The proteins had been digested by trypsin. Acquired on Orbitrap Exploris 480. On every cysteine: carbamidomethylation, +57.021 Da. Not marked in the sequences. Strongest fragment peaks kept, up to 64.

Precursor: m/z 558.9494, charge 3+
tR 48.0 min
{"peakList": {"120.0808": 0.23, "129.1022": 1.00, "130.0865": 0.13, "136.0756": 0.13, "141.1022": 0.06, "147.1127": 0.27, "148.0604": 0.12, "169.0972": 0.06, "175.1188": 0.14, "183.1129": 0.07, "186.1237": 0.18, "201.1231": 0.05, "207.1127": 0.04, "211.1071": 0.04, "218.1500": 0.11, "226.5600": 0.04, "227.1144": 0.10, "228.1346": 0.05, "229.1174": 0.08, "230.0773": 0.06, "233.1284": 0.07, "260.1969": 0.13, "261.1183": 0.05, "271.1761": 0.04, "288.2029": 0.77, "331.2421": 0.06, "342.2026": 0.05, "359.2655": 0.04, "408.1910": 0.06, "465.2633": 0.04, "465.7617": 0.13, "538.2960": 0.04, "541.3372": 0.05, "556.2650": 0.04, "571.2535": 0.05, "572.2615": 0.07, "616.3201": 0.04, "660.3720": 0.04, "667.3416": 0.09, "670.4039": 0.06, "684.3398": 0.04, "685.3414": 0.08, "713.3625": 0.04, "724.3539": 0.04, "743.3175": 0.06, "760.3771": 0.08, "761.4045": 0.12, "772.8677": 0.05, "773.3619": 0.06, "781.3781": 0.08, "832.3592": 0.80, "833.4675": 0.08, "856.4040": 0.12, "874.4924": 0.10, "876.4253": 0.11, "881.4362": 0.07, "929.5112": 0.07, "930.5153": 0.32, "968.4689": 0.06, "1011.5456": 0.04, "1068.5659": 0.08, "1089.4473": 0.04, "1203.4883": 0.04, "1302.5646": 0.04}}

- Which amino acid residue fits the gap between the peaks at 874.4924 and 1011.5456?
  The residue matching the gap of 137.0532 is histidine (H), residue mass 137.0589.

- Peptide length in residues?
  It has 15 residues.

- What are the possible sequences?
  INDTYGHLTGDEVLK
How sure: 99%

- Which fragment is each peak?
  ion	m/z
y1+	147.1127
y2+	260.1969
y3+	359.2655
y7+	761.4045
y8+	874.4924
y9+	1011.5456
y10+	1068.5659
y11++	616.3201
y13++	724.3539
y14++	781.3781
b2+	228.1346
y1-H2O+	129.1022
y1-NH3+	130.0865
y14-NH3++	772.8677
b2-NH3+	211.1071
Imm-Y	136.0756

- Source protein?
  Diguanylate cyclase (GGDEF) domain-containing protein (Ferpe_0784, H9UBK8), residues 1193 to 1207.

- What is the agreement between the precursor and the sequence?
  The theoretical m/z is 558.9493, which gives an error of +0.2 ppm.

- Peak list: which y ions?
  y1, y2, y3, y7, y8, y9, y10, y11, y13 and y14.